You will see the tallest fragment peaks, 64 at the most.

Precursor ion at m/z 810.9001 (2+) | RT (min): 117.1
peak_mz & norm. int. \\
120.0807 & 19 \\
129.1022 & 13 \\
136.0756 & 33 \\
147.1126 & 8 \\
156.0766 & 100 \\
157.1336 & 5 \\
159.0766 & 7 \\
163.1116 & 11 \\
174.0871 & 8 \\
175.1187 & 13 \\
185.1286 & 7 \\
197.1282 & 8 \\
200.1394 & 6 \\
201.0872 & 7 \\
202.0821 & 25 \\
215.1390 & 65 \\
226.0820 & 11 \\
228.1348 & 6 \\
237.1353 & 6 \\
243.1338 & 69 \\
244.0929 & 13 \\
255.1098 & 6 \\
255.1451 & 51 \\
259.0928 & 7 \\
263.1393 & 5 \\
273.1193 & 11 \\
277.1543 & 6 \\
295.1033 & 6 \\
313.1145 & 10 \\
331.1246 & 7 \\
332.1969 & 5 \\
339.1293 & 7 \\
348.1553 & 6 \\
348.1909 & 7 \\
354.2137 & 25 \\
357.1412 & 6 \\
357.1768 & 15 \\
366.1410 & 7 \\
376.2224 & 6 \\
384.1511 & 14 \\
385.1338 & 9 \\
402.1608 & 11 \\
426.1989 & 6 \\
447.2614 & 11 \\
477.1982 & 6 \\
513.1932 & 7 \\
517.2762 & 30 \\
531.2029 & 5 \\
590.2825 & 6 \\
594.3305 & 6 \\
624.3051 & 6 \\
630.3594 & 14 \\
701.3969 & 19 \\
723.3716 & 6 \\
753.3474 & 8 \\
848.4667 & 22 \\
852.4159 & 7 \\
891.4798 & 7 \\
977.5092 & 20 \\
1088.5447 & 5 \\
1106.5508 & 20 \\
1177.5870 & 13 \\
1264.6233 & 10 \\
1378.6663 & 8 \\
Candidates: {"IENSAEEFALYVVH": "very strong, 99%"}
Formula: C74H109N17O24; Bond coverage: 12 of 13; Protein: Ras association domain-containing protein 2 (RASSF2, P50749); Residues: 214-227; Precursor neutral mass: 1619.786 Da; Peptide ends: one end was not made by the enzyme
Assigned peaks: 156.08 y1 | 243.13 b2 | 215.14 a2 | 255.15 y2 | 136.08 imm(Y) | 517.28 y4 | 354.21 y3 | 202.08 NS internal | 848.47 y7 | 1106.55 y9 | 977.51 y8 | 120.08 imm(F) | 701.40 y6 | 357.18 b3 | 630.36 y5 | 244.09 EN internal | 1177.59 y10 | 402.16 ENSA internal | 447.26 ALYV internal | 226.08 EN-H2O internal | 273.12 NSA internal | 313.11 ENS-H2O internal | 1264.62 y11 | 1378.67 y12 | 174.09 NS-CO internal | 201.09 AE internal | 259.09 EE internal | 348.19 ALY internal | 185.13 AL internal | 331.12 ENS internal | 159.08 SA internal | 477.20 AEEF internal | 376.22 LYV internal | 426.20 b4-H2O | 277.15 LY internal | 237.14 y2-H2O | 255.11 NSA-H2O internal | 348.16 EFA internal | 1088.54 y9-H2O | 263.14 YV internal | 157.13 AL-CO internal | 332.20 FAL internal

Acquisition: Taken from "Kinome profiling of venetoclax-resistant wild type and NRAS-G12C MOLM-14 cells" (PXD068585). Origin (species): Homo sapiens. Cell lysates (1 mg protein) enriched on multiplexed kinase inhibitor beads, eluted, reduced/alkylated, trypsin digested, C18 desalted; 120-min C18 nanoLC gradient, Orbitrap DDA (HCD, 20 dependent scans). Experimental condition: strain: MOLM-14; material: cells; genotype: NRAS G12C; extract: multiplexed kinase inhibitor bead enrichment. Peptides were generated by digestion with trypsin. Fragmentation by HCD; spectra measured on Q Exactive HF.